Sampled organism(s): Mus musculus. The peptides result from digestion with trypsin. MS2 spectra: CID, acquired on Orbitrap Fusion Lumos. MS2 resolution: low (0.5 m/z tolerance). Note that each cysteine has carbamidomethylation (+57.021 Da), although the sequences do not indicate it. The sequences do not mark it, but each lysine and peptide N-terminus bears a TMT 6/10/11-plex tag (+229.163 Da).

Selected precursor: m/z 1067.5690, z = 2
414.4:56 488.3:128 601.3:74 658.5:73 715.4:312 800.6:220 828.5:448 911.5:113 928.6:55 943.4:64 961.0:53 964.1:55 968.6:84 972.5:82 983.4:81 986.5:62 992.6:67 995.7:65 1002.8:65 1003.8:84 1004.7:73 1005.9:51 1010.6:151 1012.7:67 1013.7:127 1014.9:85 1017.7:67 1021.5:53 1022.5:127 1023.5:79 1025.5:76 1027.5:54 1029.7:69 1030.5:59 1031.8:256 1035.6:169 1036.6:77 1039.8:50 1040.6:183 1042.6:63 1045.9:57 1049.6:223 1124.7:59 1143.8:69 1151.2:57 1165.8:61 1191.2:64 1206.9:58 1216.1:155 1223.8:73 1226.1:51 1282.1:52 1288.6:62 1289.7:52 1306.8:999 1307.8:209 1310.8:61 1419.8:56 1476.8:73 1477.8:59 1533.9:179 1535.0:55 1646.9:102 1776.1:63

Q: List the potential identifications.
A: EELGGIPAQVSGASFSSLR
Match probability: 99%

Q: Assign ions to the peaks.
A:
- b2, 488.3
- b3, 601.3
- b4, 658.5
- b5, 715.4
- a6, 800.6
- b6, 828.5
- y9, 911.5
- a8, 968.6
- y10-H2O, 992.6
- y10, 1010.6
- b9, 1124.7
- b10, 1223.8
- y13, 1306.8
- y13 isotope, 1307.8
- b11, 1310.8
- y14, 1419.8
- y15, 1476.8
- y15 isotope, 1477.8
- y16, 1533.9
- y16 isotope, 1535.0
- y17, 1646.9
- y18, 1776.1

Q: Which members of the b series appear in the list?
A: b2, b3, b4, b5, b6, b9, b10 and b11.

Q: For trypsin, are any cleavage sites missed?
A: The peptide contains none.